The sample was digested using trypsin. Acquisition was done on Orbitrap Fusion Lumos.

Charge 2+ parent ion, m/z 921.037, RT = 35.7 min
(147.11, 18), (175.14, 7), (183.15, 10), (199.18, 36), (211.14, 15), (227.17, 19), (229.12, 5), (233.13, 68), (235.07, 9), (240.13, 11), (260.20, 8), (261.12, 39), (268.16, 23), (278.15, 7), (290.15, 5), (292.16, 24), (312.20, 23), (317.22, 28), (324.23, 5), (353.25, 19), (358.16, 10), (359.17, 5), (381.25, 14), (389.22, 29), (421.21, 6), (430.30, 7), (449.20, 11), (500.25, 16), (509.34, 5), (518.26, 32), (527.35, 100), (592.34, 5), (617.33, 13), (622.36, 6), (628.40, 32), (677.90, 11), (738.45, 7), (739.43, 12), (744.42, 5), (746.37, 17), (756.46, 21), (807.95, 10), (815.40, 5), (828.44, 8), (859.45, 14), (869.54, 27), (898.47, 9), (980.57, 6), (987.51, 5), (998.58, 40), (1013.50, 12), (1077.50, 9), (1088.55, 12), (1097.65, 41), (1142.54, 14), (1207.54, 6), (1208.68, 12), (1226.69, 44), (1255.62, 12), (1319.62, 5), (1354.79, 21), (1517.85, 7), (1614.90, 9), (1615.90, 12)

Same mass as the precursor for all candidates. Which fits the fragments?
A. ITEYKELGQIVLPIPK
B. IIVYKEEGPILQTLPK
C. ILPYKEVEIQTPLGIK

C, that is, ILPYKEVEIQTPLGIK. Matched fragment ions of the b and y series: 1 for A, 4 for B and 19 for C.

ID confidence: confident
Peak labels:
  147.11 y1
  183.15 LP-CO internal
  199.18 a2
  211.14 LP internal
  227.17 b2
  229.12 EV internal
  233.13 PY-CO internal
  260.20 y2
  261.12 PY internal
  268.16 PLG internal
  292.16 YK internal
  317.22 y3
  324.23 b3
  358.16 EVE internal
  381.25 PLGI internal
  389.22 PYK internal
  421.21 YKE internal
  430.30 y4
  518.26 PYKE internal
  527.35 y5
  617.33 PYKEV internal
  628.40 y6
  677.90 y12++
  738.45 y7-H2O
  739.43 y7-NH3
  744.42 b6
  746.37 PYKEVE internal
  756.46 y7
  807.95 y14++
  869.54 y8
  980.57 y9-H2O
  998.58 y9
  1097.65 y10
  1208.68 y11-H2O
  1226.69 y11
  1354.79 y12
  1517.85 y13
  1614.90 y14
  1615.90 y14 M+1